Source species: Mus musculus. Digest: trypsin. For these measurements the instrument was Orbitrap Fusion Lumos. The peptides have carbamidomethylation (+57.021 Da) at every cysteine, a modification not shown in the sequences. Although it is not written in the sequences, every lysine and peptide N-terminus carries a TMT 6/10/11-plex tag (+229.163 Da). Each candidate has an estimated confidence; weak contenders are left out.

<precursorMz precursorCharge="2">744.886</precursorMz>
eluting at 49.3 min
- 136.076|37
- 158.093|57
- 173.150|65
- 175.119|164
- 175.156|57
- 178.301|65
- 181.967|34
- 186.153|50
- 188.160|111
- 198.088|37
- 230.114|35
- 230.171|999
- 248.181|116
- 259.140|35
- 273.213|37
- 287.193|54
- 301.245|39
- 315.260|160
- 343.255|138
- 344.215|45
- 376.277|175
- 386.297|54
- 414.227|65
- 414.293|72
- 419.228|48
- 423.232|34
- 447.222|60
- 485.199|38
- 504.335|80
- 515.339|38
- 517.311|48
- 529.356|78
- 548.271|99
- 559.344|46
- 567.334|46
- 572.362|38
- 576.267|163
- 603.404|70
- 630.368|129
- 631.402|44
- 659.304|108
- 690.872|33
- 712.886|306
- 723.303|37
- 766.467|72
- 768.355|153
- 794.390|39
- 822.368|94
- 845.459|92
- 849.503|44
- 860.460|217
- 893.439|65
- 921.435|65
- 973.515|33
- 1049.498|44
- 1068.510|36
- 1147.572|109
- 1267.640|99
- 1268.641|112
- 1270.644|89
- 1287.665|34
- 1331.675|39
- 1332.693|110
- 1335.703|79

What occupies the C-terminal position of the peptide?
Lysine, written K.

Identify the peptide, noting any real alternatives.
GCEM(ox)YVQK
Estimated confidence: confident

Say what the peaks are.
- 230.171: cleaved tag
- 712.886: precursor-CH4SO++
- 376.277: y1
- 576.267: b3
- 659.304: b4-CH4SO
- 548.271: a3
- 822.368: b5-CH4SO
- 504.335: y2
- 766.467: y4
- 603.404: y3
- 921.435: b6-CH4SO
- 447.222: b2
- 287.193: b1
- 419.228: a2
- 849.503: y5-CH4SO
- 1049.498: b7-CH4SO
- 723.303: b4
- 136.076: imm(Y)
Probable co-eluting peptide: LATDNTQLQTR, charge 2, m/z 745.41; its peaks: y1 175.119, b2 414.293, b3 515.339, y4 517.311, b4 630.368, b6 845.459, y7 860.460, b7 973.515, y10 1147.572